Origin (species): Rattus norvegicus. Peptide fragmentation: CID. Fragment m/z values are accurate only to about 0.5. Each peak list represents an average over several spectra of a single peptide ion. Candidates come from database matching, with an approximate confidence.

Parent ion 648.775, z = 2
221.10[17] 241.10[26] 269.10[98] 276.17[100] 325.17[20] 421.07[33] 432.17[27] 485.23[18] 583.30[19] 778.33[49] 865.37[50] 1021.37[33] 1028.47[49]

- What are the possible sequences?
  #1 MHYSSHYDTR (confident, 99%)

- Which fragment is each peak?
  y2 at 276.17 | b2 at 269.10 | y7 at 865.37 | y8 at 1028.47 | y6 at 778.33 | b8 at 1021.37 | b3 at 432.17 | a2 at 241.10 | y9²⁺ at 583.30

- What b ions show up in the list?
  b2, b3 and b8.